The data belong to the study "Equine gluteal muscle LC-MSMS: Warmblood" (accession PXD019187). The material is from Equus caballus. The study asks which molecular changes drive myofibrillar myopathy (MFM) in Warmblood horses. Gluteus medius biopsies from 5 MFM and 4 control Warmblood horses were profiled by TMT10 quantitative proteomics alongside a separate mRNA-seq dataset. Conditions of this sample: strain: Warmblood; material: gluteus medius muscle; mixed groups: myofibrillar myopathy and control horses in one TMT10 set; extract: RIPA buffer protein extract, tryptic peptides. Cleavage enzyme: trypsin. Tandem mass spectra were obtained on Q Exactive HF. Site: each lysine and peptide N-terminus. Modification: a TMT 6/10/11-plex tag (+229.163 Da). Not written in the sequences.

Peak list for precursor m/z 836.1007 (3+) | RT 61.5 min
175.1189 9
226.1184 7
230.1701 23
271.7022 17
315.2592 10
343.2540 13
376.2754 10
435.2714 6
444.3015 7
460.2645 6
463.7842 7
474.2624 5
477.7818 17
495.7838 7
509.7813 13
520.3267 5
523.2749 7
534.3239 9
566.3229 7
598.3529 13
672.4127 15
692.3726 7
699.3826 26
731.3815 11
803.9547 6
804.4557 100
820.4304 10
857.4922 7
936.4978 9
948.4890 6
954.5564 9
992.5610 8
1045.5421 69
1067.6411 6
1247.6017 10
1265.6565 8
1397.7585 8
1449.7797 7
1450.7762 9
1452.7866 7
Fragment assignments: y1 (175.1189), y3 (435.2714), y5 (692.3726), y6 (820.4304), y7 (948.4890), y8 (1045.5421), y8(2+) (523.2749), y10 (1247.6017), b1 (343.2540), b6(2+) (474.2624), b7(2+) (509.7813), b8(2+) (566.3229), b11(2+) (731.3815), b7-64 (954.5564), b8-64 (1067.6411), b11-64 (1397.7585), a1 (315.2592), cleaved tag (230.1701)
First choice: IRETM[Oxidation]AALQSDPQQQELFR (almost certain, 99%)
Modified residues: oxidation on M5
Chemical formula: C104[13C]4H177N30[15N]O35S
Explained intensity: 43%
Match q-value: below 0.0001
Source protein: Very long-chain specific acyl-CoA dehydrogenase, mitochondrial (ACADVL, A0A3Q2H2J1)
Location: 702-720
Protein's organism: Equus caballus